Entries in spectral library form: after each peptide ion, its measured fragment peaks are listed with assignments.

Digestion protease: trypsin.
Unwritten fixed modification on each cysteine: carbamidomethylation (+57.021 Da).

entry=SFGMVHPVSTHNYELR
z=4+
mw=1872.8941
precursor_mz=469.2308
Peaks
#1 110.0714 (62) "Imm-H"
#2 113.0711 (6)
#3 120.0808 (49) "Imm-F"
#4 129.1022 (16)
#5 136.0755 (20) "Imm-Y"
#6 147.1129 (8)
#7 161.0742 (6) "GM-28 internal"
#8 162.0912 (17)
#9 169.1334 (20) "PV-28 internal"
#10 175.1188 (21) "y1"
#11 185.1648 (8)
#12 189.0689 (5) "GM internal"
#13 197.1280 (15) "PV internal"
#14 199.1817 (4)
#15 207.1125 (100) "a2"
#16 214.8095 (40)
#17 214.8223 (9)
#18 214.8288 (5)
#19 218.1495 (4)
#20 227.1754 (6)
#21 231.0974 (6)
#22 235.1068 (6) "b2"
#23 237.1343 (5) "VH internal"
#24 288.2029 (19) "y2"
#25 356.2174 (5)
#26 397.2004 (5)
#27 416.2082 (5) "y6^2"
#28 417.2455 (6) "y3"
#29 425.1960 (20) "GMVH internal"
#30 451.8942 (5)
#31 510.2485 (6) "y8^2"
#32 538.2643 (8)
#33 547.6061 (14)
#34 559.7852 (5) "y9^2"
#35 580.3104 (14) "y4"
#36 608.3083 (29) "y10^2"
#37 668.8381 (5)
#38 694.3492 (22) "y5"
#39 846.0491 (4)
#40 1019.4876 (14) "y8"
END
Chance of being right: 0.99